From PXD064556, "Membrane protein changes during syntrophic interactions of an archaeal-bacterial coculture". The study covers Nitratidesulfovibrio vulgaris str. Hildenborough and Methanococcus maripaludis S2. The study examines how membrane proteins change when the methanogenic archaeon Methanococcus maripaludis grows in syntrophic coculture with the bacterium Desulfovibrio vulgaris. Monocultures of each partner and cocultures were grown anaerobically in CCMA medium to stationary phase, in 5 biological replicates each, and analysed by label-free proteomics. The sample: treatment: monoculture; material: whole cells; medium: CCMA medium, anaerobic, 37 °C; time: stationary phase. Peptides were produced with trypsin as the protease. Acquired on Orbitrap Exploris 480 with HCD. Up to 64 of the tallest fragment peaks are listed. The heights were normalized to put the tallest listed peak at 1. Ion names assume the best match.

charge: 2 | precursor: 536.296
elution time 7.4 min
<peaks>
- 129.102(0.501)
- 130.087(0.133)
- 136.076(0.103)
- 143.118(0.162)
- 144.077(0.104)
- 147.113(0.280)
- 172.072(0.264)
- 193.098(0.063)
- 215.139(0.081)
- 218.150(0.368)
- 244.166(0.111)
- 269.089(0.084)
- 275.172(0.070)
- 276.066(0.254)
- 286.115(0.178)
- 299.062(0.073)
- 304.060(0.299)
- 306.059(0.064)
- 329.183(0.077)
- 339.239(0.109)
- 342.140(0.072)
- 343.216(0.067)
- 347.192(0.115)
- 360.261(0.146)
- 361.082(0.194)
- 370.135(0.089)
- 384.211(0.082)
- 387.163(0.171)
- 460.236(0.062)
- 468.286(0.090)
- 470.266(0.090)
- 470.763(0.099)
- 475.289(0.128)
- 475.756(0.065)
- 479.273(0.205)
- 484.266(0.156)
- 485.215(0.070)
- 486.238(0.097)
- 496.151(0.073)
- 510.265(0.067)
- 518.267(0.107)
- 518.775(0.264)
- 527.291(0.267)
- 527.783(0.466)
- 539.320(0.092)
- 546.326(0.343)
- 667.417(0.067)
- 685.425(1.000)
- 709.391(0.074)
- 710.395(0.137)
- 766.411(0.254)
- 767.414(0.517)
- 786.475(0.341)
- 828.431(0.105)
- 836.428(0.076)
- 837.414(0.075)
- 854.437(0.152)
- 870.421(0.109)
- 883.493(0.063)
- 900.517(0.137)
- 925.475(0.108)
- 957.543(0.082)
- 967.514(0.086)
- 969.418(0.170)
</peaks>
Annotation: 147.113 = y1, 218.150 = y2, 347.192 = y3, 475.289 = y4, 685.425 = y6, 343.216 = y6++, 786.475 = y7, 900.517 = y8, 957.543 = y9, 479.273 = y9++, 172.072 = b2, 286.115 = b3, 387.163 = b4, 854.437 = b8, 925.475 = b9, 129.102 = y1-H2O, 130.087 = y1-NH3, 329.183 = y3-H2O, 667.417 = y6-H2O, 883.493 = y8-NH3, 470.266 = y9-H2O++, 470.763 = y9-NH3++, 269.089 = b3-NH3, 370.135 = b4-NH3, 836.428 = b8-H2O, 837.414 = b8-NH3, 144.077 = a2, 527.291 = prec-H2O++, 527.783 = prec-NH3++, 339.239 = internal PLK, 468.286 = internal PLKE, 539.320 = internal PLKEA
Potential peptides:
  NGNTPLKEAK, 0.99
Mods: none | Chemical formula: C45H78N14O16 | Bond coverage: 8 of 9 | Protein match: 2,3-bisphosphoglycerate-independent phosphoglycerate mutase (apgM, Q6LXB3) | Location: 18-27 | Neutral mass: 1070.577 Da